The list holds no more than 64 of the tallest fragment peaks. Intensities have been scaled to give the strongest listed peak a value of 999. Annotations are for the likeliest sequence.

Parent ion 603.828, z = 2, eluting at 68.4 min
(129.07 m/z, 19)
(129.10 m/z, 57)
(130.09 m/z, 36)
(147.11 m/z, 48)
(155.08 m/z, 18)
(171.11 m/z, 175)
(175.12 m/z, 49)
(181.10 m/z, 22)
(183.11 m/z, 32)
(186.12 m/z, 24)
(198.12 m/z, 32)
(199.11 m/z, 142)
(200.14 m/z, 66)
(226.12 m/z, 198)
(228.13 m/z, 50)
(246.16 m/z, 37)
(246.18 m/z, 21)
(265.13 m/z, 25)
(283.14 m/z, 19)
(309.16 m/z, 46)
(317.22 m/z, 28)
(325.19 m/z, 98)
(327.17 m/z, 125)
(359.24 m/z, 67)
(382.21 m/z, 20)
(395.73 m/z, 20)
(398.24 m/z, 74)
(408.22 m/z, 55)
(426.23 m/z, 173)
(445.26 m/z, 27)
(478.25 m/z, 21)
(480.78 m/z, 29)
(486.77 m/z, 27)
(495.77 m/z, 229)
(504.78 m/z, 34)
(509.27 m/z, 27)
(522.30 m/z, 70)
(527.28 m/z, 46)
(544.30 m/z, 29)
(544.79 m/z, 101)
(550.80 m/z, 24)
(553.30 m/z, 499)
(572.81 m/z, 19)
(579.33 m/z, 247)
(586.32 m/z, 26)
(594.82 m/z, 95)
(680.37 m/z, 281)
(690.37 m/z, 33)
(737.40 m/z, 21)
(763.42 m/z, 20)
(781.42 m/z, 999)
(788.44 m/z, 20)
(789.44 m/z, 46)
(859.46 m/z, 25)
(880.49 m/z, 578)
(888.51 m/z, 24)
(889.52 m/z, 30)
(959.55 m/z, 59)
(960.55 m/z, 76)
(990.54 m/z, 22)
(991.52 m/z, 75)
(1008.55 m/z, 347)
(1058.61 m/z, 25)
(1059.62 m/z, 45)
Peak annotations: y1 (175.12); y2 (246.16); y3 (359.24); y4 (522.30); y5 (579.33); y6 (680.37); y7 (781.42); y8 (880.49); y9 (1008.55); y9²⁺ (504.78); y10²⁺ (553.30); b2 (199.11); b3 (327.17); b4 (426.23); b5 (527.28); y7-H2O (763.42); y7-H2O²⁺ (382.21); y9-H2O (990.54); y9-NH3 (991.52); y9-H2O²⁺ (495.77); y10-H2O²⁺ (544.30); y10-NH3²⁺ (544.79); b2-H2O (181.10); b3-H2O (309.16); b4-H2O (408.22); b5-H2O (509.27); a2 (171.11); a4 (398.24); precursor-H2O²⁺ (594.82); int PQ-CO (198.12); int QV-CO (200.14); int PQ (226.12); int QV (228.13); int PQV (325.19)
Sequence: TPQVTTGYLAR
Estimated probability: 99%
Other candidates: nothing close
Elemental formula: C53H87N15O17
Matched intensity: 85%
Observed mass: 1205.641 Da
Order not shown by the fragments: none

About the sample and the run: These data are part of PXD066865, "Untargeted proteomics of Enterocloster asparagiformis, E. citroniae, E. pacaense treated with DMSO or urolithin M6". The sample: material: cell lysate; treatment: vehicle (DMSO); time: 4 h. Cleavage enzyme: trypsin. MS/MS acquired on Orbitrap Fusion.